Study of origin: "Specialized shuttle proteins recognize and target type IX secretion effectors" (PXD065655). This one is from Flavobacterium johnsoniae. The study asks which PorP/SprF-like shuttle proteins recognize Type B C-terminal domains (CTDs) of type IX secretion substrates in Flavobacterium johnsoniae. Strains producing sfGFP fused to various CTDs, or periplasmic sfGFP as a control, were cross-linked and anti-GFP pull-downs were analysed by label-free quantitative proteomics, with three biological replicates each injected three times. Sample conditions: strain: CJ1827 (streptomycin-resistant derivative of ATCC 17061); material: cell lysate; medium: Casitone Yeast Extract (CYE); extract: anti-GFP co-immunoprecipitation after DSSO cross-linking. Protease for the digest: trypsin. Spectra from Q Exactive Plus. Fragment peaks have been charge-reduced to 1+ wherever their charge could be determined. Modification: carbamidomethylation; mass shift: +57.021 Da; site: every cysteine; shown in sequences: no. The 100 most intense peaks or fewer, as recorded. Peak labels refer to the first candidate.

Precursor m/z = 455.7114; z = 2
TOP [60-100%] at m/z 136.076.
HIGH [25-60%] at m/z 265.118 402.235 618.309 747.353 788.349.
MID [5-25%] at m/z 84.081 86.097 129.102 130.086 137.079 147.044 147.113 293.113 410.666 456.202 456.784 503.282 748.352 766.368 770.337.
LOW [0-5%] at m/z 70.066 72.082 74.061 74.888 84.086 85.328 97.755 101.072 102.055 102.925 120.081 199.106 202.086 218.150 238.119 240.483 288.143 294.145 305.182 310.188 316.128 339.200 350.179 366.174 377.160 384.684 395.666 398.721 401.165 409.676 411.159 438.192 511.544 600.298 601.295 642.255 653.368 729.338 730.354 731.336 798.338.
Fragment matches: y1 147.113, y2 218.150, y3 305.182, y4 402.235, y5 503.282, y6 618.309, y7 747.353, b2 293.113, y1-H2O 129.102, y1-NH3 130.086, y6-H2O 600.298, y7-H2O 729.338, a2 265.118, DTPS internal 401.165, Imm-P 70.066, Imm-T 74.061, Imm-K-NH3 84.081, Imm-E 102.055, Imm-Y 136.076, Imm-Y 13C 137.079, y7 13C 748.352
Plausible peptides:
1) YEDTPSAK | 99%
Modifications: none; Formula: C39H59N9O16; Theoretical neutral mass: 909.4080 Da; Precursor mass error: +0.3 ppm; Bonds covered: 7 of 7; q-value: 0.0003; Source protein: Beta-glucosidase (SAMN05444388_104193, A0A1M5MJ24); Taxon: Flavobacterium johnsoniae; Precursor neutral mass: 909.408 Da; Residues the ladder does not order: none